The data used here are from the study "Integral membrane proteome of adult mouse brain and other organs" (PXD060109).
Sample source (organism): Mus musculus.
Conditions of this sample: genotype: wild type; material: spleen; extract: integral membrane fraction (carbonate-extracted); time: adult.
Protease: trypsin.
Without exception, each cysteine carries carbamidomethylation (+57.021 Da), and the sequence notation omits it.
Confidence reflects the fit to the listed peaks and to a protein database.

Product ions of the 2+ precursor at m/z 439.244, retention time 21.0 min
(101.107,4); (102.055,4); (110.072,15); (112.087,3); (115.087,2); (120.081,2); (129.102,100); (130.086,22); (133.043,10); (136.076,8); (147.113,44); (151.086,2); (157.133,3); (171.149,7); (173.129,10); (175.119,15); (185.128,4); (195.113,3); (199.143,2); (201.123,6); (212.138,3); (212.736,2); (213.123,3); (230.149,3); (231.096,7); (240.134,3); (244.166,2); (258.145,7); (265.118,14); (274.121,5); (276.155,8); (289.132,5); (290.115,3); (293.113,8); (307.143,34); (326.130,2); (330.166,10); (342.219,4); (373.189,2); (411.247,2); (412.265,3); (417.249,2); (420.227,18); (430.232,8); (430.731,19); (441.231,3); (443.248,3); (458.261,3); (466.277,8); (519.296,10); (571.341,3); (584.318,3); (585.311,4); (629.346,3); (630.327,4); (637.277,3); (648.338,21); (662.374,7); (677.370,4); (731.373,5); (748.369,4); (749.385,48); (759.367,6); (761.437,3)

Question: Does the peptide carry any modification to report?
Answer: None.

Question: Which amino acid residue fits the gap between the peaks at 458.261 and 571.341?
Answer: The spacing of 113.080 matches leucine or isoleucine (L/I), whose residue mass is 113.084.

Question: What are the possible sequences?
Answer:
1. KTEVLCK: high

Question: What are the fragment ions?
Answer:
y1-H2O	129.102
y6	749.385
y1	147.113
y2	307.143
y1-NH3	130.086
y5	648.338
precursor-NH3^2	430.731
y3	420.227
y4	519.296
int TEV	330.166
Imm-C(cam)	133.043
int TE	231.096
y2-H2O	289.132
b6	731.373
int LC	274.121
Imm-E	102.055
y5-H2O	630.327
a1	101.107
b5	571.341
b4-NH3	441.231
b2-NH3	213.123
b2	230.149
b2-H2O	212.138
y2-NH3	290.115
int TEVL	443.248
b4	458.261
int VLC	373.189

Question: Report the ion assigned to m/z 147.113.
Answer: For m/z 147.113, the assignment is y1: the last residue (K), charge 1+.